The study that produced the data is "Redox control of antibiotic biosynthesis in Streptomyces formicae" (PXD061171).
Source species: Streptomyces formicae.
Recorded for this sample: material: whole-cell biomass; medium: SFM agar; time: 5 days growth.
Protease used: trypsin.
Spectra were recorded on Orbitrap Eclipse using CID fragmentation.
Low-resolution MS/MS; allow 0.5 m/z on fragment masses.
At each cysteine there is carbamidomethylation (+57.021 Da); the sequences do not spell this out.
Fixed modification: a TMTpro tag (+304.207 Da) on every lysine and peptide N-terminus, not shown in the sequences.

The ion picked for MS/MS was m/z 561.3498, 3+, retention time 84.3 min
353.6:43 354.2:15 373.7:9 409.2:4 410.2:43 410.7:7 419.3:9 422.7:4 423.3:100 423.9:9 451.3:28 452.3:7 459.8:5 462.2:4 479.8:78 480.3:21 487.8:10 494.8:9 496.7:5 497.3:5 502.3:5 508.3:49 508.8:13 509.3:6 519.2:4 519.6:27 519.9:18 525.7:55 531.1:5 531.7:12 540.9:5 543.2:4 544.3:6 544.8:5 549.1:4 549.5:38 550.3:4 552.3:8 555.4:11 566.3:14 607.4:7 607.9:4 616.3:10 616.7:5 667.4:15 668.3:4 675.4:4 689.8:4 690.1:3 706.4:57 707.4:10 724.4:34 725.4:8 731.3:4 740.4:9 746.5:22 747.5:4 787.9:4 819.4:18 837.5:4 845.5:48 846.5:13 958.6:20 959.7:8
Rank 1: TLVGAVLGTDK
Confidence: 99%
Other candidates: none found
PTMs: only the fixed ones; Calculated mass: 1681.0271 Da; Precursor mass error: +0.3 ppm; Explained intensity: 57%; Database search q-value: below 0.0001; Precursor neutral mass: 1681.028 Da
What each peak is:
353.6 43 unassigned
354.2 15 unassigned
373.7 9 b5++
409.2 4 unassigned
410.2 43 unassigned
410.7 7 unassigned
419.3 9 y5++
422.7 4 unassigned
423.3 100 b6++
423.9 9 unassigned
451.3 28 y1
452.3 7 y1 iso1
459.8 5 unassigned
462.2 4 unassigned
479.8 78 b7++
480.3 21 unassigned
487.8 10 unassigned
494.8 9 unassigned
496.7 5 unassigned
497.3 5 unassigned
502.3 5 unassigned
508.3 49 b8++
508.8 13 unassigned
509.3 6 unassigned
519.2 4 b2
519.6 27 unassigned
519.9 18 unassigned
525.7 55 unassigned
531.1 5 unassigned
531.7 12 unassigned
540.9 5 unassigned
543.2 4 unassigned
544.3 6 unassigned
544.8 5 unassigned
549.1 4 unassigned
549.5 38 unassigned
550.3 4 unassigned
552.3 8 unassigned
555.4 11 parent-H2O+++
566.3 14 y2
607.4 7 b10-H2O++
607.9 4 unassigned
616.3 10 b10++
616.7 5 unassigned
667.4 15 y3
668.3 4 y3 iso1
675.4 4 b4
689.8 4 unassigned
690.1 3 unassigned
706.4 57 y4-H2O
707.4 10 unassigned
724.4 34 y4
725.4 8 y4 iso1
731.3 4 unassigned
740.4 9 unassigned
746.5 22 b5
747.5 4 b5 iso1
787.9 4 unassigned
819.4 18 y5-H2O
837.5 4 y5
845.5 48 b6
846.5 13 b6 iso1
958.6 20 b7
959.7 8 b7 iso1